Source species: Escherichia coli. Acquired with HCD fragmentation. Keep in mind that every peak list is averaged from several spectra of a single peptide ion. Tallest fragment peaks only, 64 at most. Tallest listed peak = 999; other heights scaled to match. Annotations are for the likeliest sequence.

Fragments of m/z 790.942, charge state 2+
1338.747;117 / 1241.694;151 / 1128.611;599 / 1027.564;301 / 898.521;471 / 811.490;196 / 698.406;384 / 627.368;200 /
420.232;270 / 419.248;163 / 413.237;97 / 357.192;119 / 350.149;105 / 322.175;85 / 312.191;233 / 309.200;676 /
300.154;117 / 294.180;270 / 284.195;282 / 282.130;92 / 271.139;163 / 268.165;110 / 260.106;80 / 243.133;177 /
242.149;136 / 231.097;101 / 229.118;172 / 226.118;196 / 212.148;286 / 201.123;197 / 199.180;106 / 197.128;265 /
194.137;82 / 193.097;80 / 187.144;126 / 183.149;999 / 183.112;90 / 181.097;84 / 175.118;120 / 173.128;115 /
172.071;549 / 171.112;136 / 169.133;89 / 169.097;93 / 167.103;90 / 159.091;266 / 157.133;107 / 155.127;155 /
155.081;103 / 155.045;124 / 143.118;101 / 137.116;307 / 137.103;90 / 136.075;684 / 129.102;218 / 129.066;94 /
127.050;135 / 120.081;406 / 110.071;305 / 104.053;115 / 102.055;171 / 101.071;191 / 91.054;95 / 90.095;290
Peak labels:
1128.611 → y10+
898.521 → y8+
698.406 → y6+
1027.564 → y9+
312.191 → a3+
627.368 → y5+
811.490 → y7+
243.133 → b2+
102.055 → a1+
1241.694 → y11+
1338.747 → y12+
300.154 → y2+
413.237 → y3+
322.175 → b3-H2O+
Shortlist:
#1 ELPLTESLALTIDR(+10) - 0.99
Formula: C63[13C]6H119N13[15N]4O24; From protein: 2,3-bisphosphoglycerate-dependent phosphoglycerate mutase (gpmA, P62707); Protein positions: 147-160